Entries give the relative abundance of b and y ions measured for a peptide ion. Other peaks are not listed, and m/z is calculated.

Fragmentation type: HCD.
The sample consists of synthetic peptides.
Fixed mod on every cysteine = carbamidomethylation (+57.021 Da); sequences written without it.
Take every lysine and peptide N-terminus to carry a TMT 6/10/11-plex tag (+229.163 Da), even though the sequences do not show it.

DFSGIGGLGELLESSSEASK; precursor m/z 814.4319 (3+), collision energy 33
```
1. 345.20 / 40 b1+
2. 376.28 / 690 y1+
3. 463.31 / 1000 y2+
4. 492.27 / 60 b2+
5. 534.34 / 950 y3+
6. 579.30 / 50 b3+
7. 636.32 / 150 b4+
8. 663.39 / 470 y4+
9. 749.40 / 560 b5+
10. 750.42 / 750 y5+
11. 806.42 / 270 b6+
12. 837.45 / 480 y6+
13. 863.45 / 740 b7+
14. 924.48 / 620 y7+
15. 975.52 / 40 y18++
16. 976.53 / 550 b8+
17. 1033.55 / 220 b9+
18. 1053.53 / 450 y8+
19. 1162.59 / 910 b10+
20. 1166.61 / 160 y9+
21. 1275.68 / 470 b11+
22. 1279.69 / 50 y10+
23. 1388.76 / 150 b12+
24. 1517.80 / 70 b13+
```

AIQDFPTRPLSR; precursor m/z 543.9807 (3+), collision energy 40
```
1. 175.12 / 400 y1+
2. 236.65 / 10 y4++
3. 262.15 / 30 y2+
4. 301.21 / 270 b1+
5. 314.70 / 20 y5++
6. 375.24 / 20 y3+
7. 413.75 / 110 y7++
8. 414.29 / 270 b2+
9. 472.29 / 350 y4+
10. 487.28 / 1000 y8++
11. 542.35 / 190 b3+
12. 544.80 / 20 y9++
13. 579.83 / 20 b8++
14. 608.83 / 30 y10++
15. 628.39 / 20 y5+
16. 657.38 / 960 b4+
17. 665.37 / 50 y11++
18. 684.90 / 10 b10++
19. 728.41 / 60 b11++
20. 729.44 / 40 y6+
21. 804.45 / 100 b5+
22. 826.49 / 30 y7+
23. 973.56 / 20 y8+
24. 1002.55 / 10 b7+
```

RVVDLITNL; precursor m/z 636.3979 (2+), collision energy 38
```
1. 132.10 / 30 y1+
2. 246.14 / 130 y2+
3. 347.19 / 60 y3+
4. 350.22 / 1000 b4++
5. 386.27 / 40 b1+
6. 406.76 / 400 b5++
7. 463.31 / 340 b6++
8. 485.34 / 10 b2+
9. 513.83 / 230 b7++
10. 570.85 / 220 b8++
11. 584.41 / 20 b3+
12. 699.44 / 270 b4+
13. 812.52 / 210 b5+
14. 925.60 / 110 b6+
15. 1026.65 / 40 b7+
16. 1140.69 / 20 b8+
```

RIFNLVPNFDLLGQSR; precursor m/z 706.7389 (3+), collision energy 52
```
1. 175.12 / 460 y1+
2. 193.64 / 380 b1++
3. 250.18 / 80 b2++
4. 262.15 / 140 y2+
5. 323.72 / 180 b3++
6. 380.74 / 1000 b4++
7. 386.27 / 440 b1+
8. 390.21 / 40 y3+
9. 437.28 / 120 b5++
10. 447.23 / 280 y4+
11. 486.81 / 30 b6++
12. 499.36 / 70 b2+
13. 560.32 / 170 y5+
14. 646.42 / 140 b3+
15. 673.40 / 330 y6+
16. 760.47 / 550 b4+
17. 788.43 / 50 y7+
18. 873.55 / 60 b5+
19. 935.49 / 30 y8+
20. 972.62 / 10 b6+
21. 1049.54 / 20 y9+
22. 1146.59 / 30 y10+
```

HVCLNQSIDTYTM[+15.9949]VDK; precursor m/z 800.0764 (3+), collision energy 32
```
1. 313.67 / 163 b3++
2. 367.23 / 228 b1+
3. 369.21 / 54 y4++
4. 370.21 / 109 b4++
5. 376.28 / 1000 y1+
6. 419.73 / 130 y5++
7. 427.23 / 402 b5++
8. 466.30 / 370 b2+
9. 491.30 / 902 y2+
10. 501.26 / 22 y6++
11. 534.78 / 652 b7++
12. 590.37 / 902 y3+
13. 626.33 / 304 b3+
14. 648.83 / 435 b9++
15. 699.36 / 228 b10++
16. 737.41 / 446 y4+
17. 739.41 / 380 b4+
18. 780.89 / 33 b11++
19. 831.41 / 54 b12++
20. 838.45 / 674 y5+
21. 853.46 / 500 b5+
22. 981.51 / 337 b6+
23. 1001.52 / 207 y6+
24. 1068.55 / 283 b7+
25. 1102.57 / 120 y7+
26. 1181.63 / 174 b8+
27. 1217.59 / 250 y8+
28. 1296.66 / 239 b9+
29. 1330.68 / 54 y9+
30. 1397.70 / 65 b10+
31. 1417.71 / 43 y10+
```

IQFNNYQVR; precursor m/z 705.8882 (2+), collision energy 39
```
1. 175.12 / 1000 y1+
2. 274.19 / 160 y2+
3. 343.25 / 900 b1+
4. 402.25 / 110 y3+
5. 471.31 / 760 b2+
6. 565.31 / 170 y4+
7. 618.38 / 280 b3+
8. 679.35 / 120 y5+
9. 732.42 / 450 b4+
10. 793.40 / 220 y6+
11. 846.47 / 830 b5+
12. 940.46 / 420 y7+
13. 1009.53 / 310 b6+
14. 1068.52 / 840 y8+
15. 1137.59 / 290 b7+
16. 1236.66 / 220 b8+
```

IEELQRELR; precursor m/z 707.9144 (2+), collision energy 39
```
1. 175.12 / 870 y1+
2. 288.20 / 710 y2+
3. 343.25 / 410 b1+
4. 417.25 / 190 y3+
5. 472.30 / 520 b2+
6. 499.80 / 150 b6++
7. 573.35 / 400 y4+
8. 601.34 / 1000 b3+
9. 714.42 / 420 b4+
10. 814.49 / 120 y6+
11. 842.48 / 320 b5+
12. 998.58 / 70 b6+
13. 1240.71 / 250 b8+
```

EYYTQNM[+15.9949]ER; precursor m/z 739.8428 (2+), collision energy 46
```
1. 175.12 / 880 y1+
2. 304.16 / 280 y2+
3. 359.21 / 1000 b1+
4. 522.28 / 930 b2+
5. 685.34 / 700 b3+
6. 786.39 / 320 b4+
7. 914.45 / 180 b5+
8. 1028.49 / 70 b6+
```

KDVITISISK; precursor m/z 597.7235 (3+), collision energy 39
```
1. 294.22 / 20 b1++
2. 351.73 / 1000 b2++
3. 376.28 / 140 y1+
4. 401.27 / 440 b3++
5. 457.81 / 410 b4++
6. 463.31 / 440 y2+
7. 508.33 / 500 b5++
8. 564.87 / 190 b6++
9. 576.39 / 180 y3+
10. 587.43 / 10 b1+
11. 608.39 / 240 b7++
12. 663.42 / 430 y4+
13. 664.93 / 20 b8++
14. 702.46 / 60 b2+
15. 708.45 / 20 b9++
16. 776.51 / 120 y5+
17. 801.52 / 40 b3+
18. 877.56 / 130 y6+
19. 914.61 / 30 b4+
20. 990.64 / 40 y7+
21. 1015.66 / 30 b5+
22. 1089.71 / 30 y8+
```

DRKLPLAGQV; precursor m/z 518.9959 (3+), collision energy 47
```
1. 118.09 / 742 y1+
2. 246.14 / 65 y2+
3. 251.15 / 226 b2++
4. 345.20 / 709 b1+
5. 429.78 / 355 b3++
6. 486.32 / 484 b4++
7. 501.30 / 548 b2+
8. 527.84 / 129 y8++
9. 534.85 / 1000 b5++
10. 584.34 / 65 y6+
11. 591.39 / 1000 b6++
12. 605.90 / 97 y9++
13. 626.91 / 581 b7++
14. 655.42 / 516 b8++
```

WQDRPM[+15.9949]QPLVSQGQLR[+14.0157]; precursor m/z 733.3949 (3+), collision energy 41
```
1. 189.13 / 1000 y1+
2. 302.22 / 90 y2+
3. 408.22 / 260 b4++
4. 416.25 / 370 b1+
5. 430.28 / 30 y3+
6. 487.30 / 160 y4+
7. 506.30 / 30 y9++
8. 530.27 / 20 b6++
9. 544.31 / 290 b2+
10. 594.30 / 110 b7++
11. 615.36 / 130 y5+
12. 642.82 / 40 b8++
13. 659.34 / 690 b3+
14. 692.37 / 30 y12++
15. 699.36 / 120 b9++
16. 702.39 / 670 y6+
17. 748.90 / 50 b10++
18. 770.42 / 120 y13++
19. 792.41 / 30 b11++
20. 801.46 / 370 y7+
21. 815.44 / 90 b4+
22. 914.54 / 120 y8+
23. 1011.59 / 570 y9+
24. 1139.65 / 80 y10+
```

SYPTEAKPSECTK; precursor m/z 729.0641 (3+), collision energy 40
```
1. 317.20 / 596 b1+
2. 376.28 / 192 y1+
3. 475.74 / 21 y6++
4. 477.32 / 85 y2+
5. 480.27 / 447 b2+
6. 577.32 / 21 b3+
7. 618.36 / 255 b7++
8. 637.35 / 170 y3+
9. 654.37 / 85 y7++
10. 678.37 / 43 b4+
11. 689.89 / 106 y8++
12. 710.40 / 43 b9++
13. 754.41 / 64 y9++
14. 766.40 / 106 y4+
15. 774.92 / 85 b10++
16. 807.41 / 192 b5+
17. 853.46 / 362 y11++
18. 878.45 / 149 b6+
19. 905.46 / 43 b12++
20. 935.00 / 85 y12++
21. 950.48 / 1000 y6+
22. 1307.74 / 43 y7+
```